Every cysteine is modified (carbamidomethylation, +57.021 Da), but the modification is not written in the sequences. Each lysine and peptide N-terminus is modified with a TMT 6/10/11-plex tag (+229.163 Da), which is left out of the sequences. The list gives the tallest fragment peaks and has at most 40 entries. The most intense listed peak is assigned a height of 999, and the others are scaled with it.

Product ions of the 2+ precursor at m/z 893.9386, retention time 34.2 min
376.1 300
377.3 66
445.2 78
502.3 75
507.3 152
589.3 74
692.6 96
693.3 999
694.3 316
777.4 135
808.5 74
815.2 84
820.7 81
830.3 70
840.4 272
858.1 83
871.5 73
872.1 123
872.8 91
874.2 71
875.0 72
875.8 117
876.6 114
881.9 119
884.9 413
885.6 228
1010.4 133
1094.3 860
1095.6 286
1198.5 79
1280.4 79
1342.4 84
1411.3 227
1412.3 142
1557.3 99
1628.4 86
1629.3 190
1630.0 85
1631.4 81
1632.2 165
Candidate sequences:
1. SQGSTSN(deam)SDWMK	0.95
Theoretical neutral mass: 1785.8609 Da | Explained intensity: 64% | Backbone bonds with an ion: 8 of 11 | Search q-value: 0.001 | Organism: Mus musculus | Residues the ladder does not order: S1-Q2, T5-S6, N7-S8
Marked peaks:
693.3 y3+
1094.3 b9+
884.9 precursor-H2O++
694.3 y3+ 13C
376.1 y1+
1411.3 b11+
507.3 y2+
1412.3 b11+ 13C
777.4 b6+
1010.4 y6+
1342.4 y10+
1280.4 b10+
1198.5 y8+
445.2 b2+
502.3 b3+
808.5 y4+
589.3 b4+
875.0 b7-NH3+
874.2 b7-H2O+
377.3 y1+ 13C

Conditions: Species listed for the study: Homo sapiens and Mus musculus. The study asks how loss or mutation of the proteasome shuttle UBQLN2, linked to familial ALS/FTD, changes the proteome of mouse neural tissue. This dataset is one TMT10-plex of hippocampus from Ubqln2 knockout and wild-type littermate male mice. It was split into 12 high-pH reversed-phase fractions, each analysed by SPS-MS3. Sample conditions: material: hippocampus; tmt channels: Ubqln2 knockout and wild type littermates mixed; method: TMT10-plex SPS-MS3, Orbitrap Fusion; fraction: 1. The digestion used trypsin. Precursor fragmentation: CID. The fragment scans are low resolution (about ±0.5 m/z).